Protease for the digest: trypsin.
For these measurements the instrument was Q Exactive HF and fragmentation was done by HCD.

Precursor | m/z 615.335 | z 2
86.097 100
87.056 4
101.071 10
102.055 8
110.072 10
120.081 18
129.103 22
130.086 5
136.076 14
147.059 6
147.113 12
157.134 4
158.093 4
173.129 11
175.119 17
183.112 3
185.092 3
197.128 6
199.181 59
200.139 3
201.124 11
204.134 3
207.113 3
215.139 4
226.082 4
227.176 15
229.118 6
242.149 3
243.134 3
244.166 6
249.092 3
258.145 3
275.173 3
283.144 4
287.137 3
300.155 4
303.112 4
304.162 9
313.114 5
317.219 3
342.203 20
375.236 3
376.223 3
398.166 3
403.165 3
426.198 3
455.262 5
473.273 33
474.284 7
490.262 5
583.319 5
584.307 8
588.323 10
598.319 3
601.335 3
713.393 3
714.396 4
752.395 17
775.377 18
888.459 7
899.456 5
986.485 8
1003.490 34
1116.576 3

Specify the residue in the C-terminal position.
Lysine (K).

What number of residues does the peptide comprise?
A total of 10 residues.

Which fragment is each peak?
ion	m/z
y1	147.11
y2	275.17
y3	376.22
y4	473.27
y5	601.34
y6	775.38
y7	888.46
y8	1003.49
y9	1116.58
b2	227.18
b3	342.20
y1-H2O	129.10
y1-NH3	130.09
y2-NH3	258.15
y4-H2O	455.26
y5-H2O	583.32
y5-NH3	584.31
a2	199.18
internal-ID-CO	201.12
internal-ID	229.12
internal-C[+71.0371]Q	303.11
internal-DLC[+71.0371]	403.17
imm L/I	86.10
imm Q	101.07

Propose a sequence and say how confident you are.
LIDLC[+71.0371]QPTQK
P(correct): 90%

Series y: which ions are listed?
y1, y2, y3, y4, y5, y6, y7, y8 and y9.